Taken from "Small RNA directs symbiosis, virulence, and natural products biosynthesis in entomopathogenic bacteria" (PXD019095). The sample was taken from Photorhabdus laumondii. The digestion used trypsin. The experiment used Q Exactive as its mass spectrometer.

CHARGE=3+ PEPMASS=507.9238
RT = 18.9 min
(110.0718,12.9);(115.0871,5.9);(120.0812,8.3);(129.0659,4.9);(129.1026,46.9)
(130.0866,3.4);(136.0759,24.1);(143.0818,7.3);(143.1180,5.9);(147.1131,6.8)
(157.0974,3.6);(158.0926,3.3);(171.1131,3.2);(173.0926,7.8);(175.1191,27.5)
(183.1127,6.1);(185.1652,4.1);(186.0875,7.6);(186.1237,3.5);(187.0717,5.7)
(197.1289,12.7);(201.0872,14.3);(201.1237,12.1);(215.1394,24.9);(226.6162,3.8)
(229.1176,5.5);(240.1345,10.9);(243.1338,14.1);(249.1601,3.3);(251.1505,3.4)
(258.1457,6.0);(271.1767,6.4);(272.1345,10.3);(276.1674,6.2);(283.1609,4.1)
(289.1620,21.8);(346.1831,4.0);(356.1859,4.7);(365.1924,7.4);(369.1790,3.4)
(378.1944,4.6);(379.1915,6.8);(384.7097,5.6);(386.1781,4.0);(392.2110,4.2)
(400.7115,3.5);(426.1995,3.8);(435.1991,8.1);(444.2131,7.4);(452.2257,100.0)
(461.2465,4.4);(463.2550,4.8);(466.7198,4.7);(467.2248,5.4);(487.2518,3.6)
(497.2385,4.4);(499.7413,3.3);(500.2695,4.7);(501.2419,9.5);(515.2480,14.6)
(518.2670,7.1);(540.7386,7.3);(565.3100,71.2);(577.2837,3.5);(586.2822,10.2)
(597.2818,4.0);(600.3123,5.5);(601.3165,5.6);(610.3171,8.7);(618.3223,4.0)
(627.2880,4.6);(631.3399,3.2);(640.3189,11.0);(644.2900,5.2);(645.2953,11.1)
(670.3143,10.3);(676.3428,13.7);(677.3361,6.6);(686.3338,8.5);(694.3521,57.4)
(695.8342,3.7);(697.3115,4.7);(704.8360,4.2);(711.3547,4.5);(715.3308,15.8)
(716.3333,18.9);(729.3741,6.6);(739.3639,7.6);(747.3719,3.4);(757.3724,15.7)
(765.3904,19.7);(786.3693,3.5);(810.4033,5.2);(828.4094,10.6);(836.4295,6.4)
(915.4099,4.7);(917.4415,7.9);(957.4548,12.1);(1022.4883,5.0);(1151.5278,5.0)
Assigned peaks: {"y1": 175.1191, "y2": 289.1620, "y3": 452.2257, "y3(2+)": 226.6162, "y4": 565.3100, "y4(2+)": 283.1609, "y5": 694.3521, "y6": 765.3904, "y7": 836.4295, "y9": 1022.4883, "y10": 1151.5278, "y11(2+)": 640.3189, "y12(2+)": 704.8360, "b2": 243.1338, "b4": 500.2695, "b6": 686.3338, "b7": 757.3724, "b7(2+)": 379.1915, "b8": 828.4094, "b9": 957.4548, "y1-NH3": 158.0926, "y2-NH3": 272.1345, "y3-NH3": 435.1991, "y5-H2O": 676.3428, "y6-H2O": 747.3719, "y12-H2O(2+)": 695.8342, "b7-H2O": 739.3639, "b8-H2O": 810.4033, "a2": 215.1394, "a7": 729.3741, "int(AA-CO)": 115.0871, "int(AA)": 143.0818, "int(EA-CO)": 173.0926, "int(EG)": 187.0717, "int(EA)": 201.0872, "int(EK-H2O)": 240.1345, "int(EK)": 258.1457, "int(EKEG)": 444.2131, "Imm-Y": 136.0759, "y5-H2O M+1": 677.3361}
Match: LEKEGEAAEIYNR (prob. 0.99)
Modified residues: none
Chemical formula: C65H104N18O24
Calculated monoisotopic mass: 1520.7471 Da
Bonds covered: 11 of 12
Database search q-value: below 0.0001
From protein: Transporter substrate-binding domain-containing protein (GPY51_18500, A0A6L9JT05)
Residues: 240-252
Neutral mass: 1520.750 Da
Likely interfering peptide: SREQVDAEFATSGK (3+, m/z 508.92): y1 147.1131, y4 392.2110, y5 463.2550, b4 501.2419, b5 600.3123, y6 610.3171, b6 715.3308, b7 786.3693, b8 915.4099